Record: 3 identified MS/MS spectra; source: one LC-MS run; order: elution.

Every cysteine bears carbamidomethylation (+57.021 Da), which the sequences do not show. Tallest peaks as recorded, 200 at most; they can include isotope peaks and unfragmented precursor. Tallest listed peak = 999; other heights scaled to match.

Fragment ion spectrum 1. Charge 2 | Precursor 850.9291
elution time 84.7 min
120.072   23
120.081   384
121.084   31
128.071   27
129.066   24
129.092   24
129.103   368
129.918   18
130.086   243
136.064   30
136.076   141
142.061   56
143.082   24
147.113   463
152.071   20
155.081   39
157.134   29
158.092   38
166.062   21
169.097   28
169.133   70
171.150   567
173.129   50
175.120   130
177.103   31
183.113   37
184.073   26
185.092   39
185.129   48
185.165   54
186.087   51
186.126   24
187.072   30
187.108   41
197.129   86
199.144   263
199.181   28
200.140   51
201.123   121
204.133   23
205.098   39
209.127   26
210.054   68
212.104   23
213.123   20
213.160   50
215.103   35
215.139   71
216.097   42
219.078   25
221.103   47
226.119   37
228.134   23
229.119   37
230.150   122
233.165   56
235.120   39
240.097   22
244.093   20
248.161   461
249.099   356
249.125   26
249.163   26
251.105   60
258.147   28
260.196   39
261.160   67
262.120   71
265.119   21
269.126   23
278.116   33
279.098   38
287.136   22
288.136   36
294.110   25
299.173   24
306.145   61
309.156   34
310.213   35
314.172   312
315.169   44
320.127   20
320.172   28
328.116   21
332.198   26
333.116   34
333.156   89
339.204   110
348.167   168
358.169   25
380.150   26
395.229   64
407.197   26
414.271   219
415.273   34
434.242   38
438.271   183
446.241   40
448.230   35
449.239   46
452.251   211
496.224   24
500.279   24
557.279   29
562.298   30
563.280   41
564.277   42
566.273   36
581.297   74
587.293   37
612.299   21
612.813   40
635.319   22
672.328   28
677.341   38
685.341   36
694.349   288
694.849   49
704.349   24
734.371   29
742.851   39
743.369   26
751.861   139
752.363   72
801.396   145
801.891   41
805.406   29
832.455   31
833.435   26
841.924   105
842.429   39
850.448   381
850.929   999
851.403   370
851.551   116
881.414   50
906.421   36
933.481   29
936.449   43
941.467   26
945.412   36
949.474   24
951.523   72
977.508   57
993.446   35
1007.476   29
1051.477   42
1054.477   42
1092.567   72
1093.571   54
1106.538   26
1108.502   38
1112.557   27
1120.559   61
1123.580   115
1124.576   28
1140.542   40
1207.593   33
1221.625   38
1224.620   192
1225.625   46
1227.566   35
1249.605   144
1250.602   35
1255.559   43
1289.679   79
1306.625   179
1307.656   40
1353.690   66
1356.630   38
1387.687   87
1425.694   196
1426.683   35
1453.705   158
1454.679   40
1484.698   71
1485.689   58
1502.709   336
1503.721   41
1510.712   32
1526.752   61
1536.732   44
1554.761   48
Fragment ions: precursor++ (850.93); a2 (171.15); y1 (147.11); y2 (248.16); F immonium (120.08); y1-H2O (129.10); y13 (1502.71); b3 (314.17); y12++ (694.35); b2 (199.14); y1-NH3 (130.09); y4 (452.25); a13 (1425.69); y11 (1224.62); b12 (1306.63); b13 (1453.71); y14++ (801.40); b11 (1249.61); Y immonium (136.08); y13++ (751.86); y2-H2O (230.15); y10 (1123.58); precursor-H2O++ (841.92); y12 (1387.69); internal TI-H2O (197.13); y5 (581.30); a10 (1092.57); y8 (951.52); y13++ iso1 (752.36); internal TI (215.14); y13-H2O (1484.70); y3 (395.23); internal GFT (306.15); a14 (1526.75); b10 (1120.56); internal DY-CO (251.11); y13-H2O iso1 (1485.69); a10 iso1 (1093.57); y12++ iso1 (694.85); b14 (1554.76); y11 iso1 (1225.63); b14-H2O (1536.73); y13 iso1 (1503.72); internal VD-CO (187.11); y14++ iso1 (801.89); y5-H2O (563.28); y11++ (612.81); internal GF (205.10); y13-H2O++ (742.85); precursor-H2O++ iso1 (842.43); y4-H2O (434.24); internal DY (279.10); y6-NH3 (677.34); y12-H2O++ (685.34); b8 (906.42); internal GFT-H2O (288.14); b11 iso1 (1250.60); internal VD (215.10); y11-NH3 (1207.59); F immonium iso1 (121.08); internal GF-CO (177.10); y10++ (562.30); internal EG (187.07); b9 (1007.48); y10 iso1 (1124.58); y2 iso1 (249.16); internal FT (249.13); y10-NH3 (1106.54); internal RTIE (500.28); internal YT (265.12)
Candidate peptides:
1) VVDYTGDRTIEGFTK, probability 99%
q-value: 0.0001
Order not fixed by the main ion series: G6-D7

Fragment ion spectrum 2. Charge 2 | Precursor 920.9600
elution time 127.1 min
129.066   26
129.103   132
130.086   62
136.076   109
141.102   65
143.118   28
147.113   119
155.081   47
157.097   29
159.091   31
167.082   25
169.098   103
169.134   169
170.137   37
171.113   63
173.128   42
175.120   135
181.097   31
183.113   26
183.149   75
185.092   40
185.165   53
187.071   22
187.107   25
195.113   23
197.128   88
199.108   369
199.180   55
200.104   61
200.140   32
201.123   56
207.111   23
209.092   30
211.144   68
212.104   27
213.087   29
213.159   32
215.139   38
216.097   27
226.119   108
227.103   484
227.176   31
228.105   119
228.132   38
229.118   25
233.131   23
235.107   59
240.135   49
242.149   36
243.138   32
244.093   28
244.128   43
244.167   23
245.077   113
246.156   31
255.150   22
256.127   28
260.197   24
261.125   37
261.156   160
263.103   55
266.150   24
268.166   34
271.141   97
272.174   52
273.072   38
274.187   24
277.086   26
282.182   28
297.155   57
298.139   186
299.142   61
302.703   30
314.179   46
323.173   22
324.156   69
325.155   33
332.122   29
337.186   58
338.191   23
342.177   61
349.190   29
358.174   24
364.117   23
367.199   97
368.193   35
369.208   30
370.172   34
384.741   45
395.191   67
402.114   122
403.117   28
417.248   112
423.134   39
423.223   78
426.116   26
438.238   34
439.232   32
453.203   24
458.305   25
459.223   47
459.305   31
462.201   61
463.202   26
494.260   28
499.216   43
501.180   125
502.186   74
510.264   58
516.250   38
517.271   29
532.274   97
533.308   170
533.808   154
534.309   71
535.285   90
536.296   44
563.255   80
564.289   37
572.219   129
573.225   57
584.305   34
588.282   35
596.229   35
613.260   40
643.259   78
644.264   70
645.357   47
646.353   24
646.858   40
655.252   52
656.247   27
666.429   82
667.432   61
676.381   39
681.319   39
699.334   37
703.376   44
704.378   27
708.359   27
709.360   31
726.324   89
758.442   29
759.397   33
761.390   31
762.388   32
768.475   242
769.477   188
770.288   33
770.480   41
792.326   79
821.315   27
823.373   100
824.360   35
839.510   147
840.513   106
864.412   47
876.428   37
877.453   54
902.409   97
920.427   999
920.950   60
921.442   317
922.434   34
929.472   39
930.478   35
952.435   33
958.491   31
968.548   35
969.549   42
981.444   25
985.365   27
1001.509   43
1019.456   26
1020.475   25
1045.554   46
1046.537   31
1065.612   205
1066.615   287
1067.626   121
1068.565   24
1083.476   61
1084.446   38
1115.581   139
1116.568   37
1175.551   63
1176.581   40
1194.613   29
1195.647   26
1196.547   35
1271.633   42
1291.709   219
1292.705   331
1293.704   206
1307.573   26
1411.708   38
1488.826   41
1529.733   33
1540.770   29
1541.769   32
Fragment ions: y2 (261.16); y10 (1115.58); y1-H2O (129.10); y1 (147.11); y4 (417.25); y5 (532.27); a2 (183.15); b2 (211.14); y1-NH3 (130.09); b10 (1083.48); y6 (645.36); y16++ (864.41); y2-NH3 (244.13); y14 (1529.73); b9 (952.44); y7 (758.44)
Candidate peptides:
1) LPTGNENPEMLLDGVNK, probability 90%
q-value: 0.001
Order not fixed by the main ion series: G4-N7, P8-E9, G14-V15

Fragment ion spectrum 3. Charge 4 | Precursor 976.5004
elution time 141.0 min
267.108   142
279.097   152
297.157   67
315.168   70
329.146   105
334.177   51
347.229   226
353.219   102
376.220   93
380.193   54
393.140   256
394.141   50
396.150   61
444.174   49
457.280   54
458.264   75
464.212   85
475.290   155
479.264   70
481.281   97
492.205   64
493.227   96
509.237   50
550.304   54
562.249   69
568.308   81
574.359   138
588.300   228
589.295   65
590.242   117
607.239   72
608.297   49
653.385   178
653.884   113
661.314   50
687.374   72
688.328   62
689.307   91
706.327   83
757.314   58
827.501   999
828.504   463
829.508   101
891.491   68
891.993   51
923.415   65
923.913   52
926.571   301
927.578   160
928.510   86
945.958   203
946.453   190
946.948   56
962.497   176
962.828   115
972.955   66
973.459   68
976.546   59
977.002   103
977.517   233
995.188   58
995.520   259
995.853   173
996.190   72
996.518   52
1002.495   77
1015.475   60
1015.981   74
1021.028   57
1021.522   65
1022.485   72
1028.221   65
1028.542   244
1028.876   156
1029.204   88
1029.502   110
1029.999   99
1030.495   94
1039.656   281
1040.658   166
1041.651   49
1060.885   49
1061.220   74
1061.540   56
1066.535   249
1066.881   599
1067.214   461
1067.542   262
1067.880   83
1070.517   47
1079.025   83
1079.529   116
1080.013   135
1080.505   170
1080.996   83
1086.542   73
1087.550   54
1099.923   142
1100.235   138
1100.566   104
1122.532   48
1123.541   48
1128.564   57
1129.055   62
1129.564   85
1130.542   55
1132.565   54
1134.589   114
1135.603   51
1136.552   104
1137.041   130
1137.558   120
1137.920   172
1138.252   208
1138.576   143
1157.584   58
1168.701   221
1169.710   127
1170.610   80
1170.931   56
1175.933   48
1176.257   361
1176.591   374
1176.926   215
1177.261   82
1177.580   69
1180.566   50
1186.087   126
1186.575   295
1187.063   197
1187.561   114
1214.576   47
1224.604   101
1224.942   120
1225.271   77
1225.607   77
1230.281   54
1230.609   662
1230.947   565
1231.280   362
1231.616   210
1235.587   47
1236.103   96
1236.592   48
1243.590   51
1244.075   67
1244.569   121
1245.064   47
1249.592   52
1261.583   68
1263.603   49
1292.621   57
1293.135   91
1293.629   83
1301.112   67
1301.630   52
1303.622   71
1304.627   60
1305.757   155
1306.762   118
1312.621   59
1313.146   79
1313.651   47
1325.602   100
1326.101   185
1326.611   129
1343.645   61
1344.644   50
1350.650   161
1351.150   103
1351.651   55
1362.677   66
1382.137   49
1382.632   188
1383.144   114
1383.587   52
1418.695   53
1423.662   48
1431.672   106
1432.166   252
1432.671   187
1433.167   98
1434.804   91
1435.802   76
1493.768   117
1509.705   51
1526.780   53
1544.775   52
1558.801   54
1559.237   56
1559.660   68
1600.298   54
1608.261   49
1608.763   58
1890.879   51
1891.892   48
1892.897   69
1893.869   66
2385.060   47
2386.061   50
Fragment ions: y8 (827.50); y8 iso1 (828.50); y9 (926.57); y10 (1039.66); internal YDN (393.14); y3 (347.23); y11 (1168.70); y12++ (653.39); y10 iso1 (1040.66); y9 iso1 (927.58); y4 (475.29); y12 (1305.76); y5 (574.36); y11 iso1 (1169.71); y12 iso1 (1306.76); b5-NH3 (590.24); y12++ iso1 (653.88); internal DNV (329.15); internal VPGV (353.22); y8 iso2 (829.51); internal PGVVQ (481.28); b4 (493.23); y13 (1434.80); internal PGVVQS (568.31); b9-NH3 (1002.50); y13 iso1 (1435.80); y4-NH3 (458.26); internal VQS (315.17); internal HEIV (479.26); internal VQS-H2O (297.16); y28+++ (1028.22); y19++ iso1 (1021.52); b6-H2O (688.33); internal EHE (396.15); y27+++ (995.19); y19++ (1021.03); y4-H2O (457.28); internal IEH (380.19); y33+++ (1230.28); internal YDN iso1 (394.14); internal IEHE (509.24); internal DNVD (444.17); y32+++ (1175.93); b25-H2O++ (1423.66)
Candidate peptides:
1) TLYDNVDVVTIRENTEGEYSGIEHEIVPGVVQSIK, probability 90%
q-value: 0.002
Order not fixed by the main ion series: T1-L2, N5-D7, V9-E16, G17-I22, P28-V30, S33-K35

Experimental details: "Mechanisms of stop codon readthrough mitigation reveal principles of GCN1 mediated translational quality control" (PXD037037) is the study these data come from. The study's record names Caenorhabditis elegans and Homo sapiens. The study examines how metazoan cells clear proteins made by stop codon readthrough into the 3′UTR, involving the BAG6 chaperone complex and the ribosome collision sensor GCN1. Proteomics covers affinity pull-downs (GFP-Trap interactome and mRNA pull-down of a YFP reporter) from C. elegans and samples from human HEK293 cells. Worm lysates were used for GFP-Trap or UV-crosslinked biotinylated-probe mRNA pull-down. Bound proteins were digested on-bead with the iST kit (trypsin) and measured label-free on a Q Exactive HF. Digested with trypsin. The mass spectrometer used was Q Exactive HF, with HCD as the fragmentation method.